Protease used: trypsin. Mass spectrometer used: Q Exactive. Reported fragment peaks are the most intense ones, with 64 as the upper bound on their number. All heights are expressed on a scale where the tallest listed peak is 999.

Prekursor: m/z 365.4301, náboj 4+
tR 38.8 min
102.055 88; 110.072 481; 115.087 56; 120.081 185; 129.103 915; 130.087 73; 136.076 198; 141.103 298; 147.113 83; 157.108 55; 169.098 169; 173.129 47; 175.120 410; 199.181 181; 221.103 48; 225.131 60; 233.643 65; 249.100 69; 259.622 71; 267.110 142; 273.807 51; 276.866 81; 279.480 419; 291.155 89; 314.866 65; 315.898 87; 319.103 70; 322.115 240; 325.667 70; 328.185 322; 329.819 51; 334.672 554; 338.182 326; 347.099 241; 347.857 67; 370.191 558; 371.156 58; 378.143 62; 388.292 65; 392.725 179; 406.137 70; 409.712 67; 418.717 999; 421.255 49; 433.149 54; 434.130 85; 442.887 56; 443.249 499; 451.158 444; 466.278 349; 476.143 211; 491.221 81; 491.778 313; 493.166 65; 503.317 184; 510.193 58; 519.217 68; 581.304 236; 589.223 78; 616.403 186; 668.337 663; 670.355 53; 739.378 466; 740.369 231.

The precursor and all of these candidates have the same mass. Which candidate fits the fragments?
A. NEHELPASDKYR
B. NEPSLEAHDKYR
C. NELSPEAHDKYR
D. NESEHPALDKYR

Selected: A, NEHELPASDKYR. b and y ions with a match: 13 for A, 6 for B, 6 for C and 6 for D.

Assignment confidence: near certain, 99%
Annotation: 102.055 -> imm. E, 110.072 -> imm. H, 136.076 -> imm. Y, 141.103 -> internal PA-CO, 157.108 -> y1-H2O, 169.098 -> internal PA, 175.120 -> y1, 225.131 -> y3-NH3²⁺, 233.643 -> y3²⁺, 249.100 -> internal EH-H2O, 267.110 -> internal EH, 279.480 -> y7³⁺, 291.155 -> y4²⁺, 325.667 -> y5-H2O²⁺, 334.672 -> y5²⁺, 338.182 -> y2, 370.191 -> y6²⁺, 371.156 -> internal PASD, 409.712 -> y7-H2O²⁺, 418.717 -> y7²⁺, 466.278 -> y3, 493.166 -> b4-NH3, 510.193 -> b4, 581.304 -> y4, 668.337 -> y5, 739.378 -> y6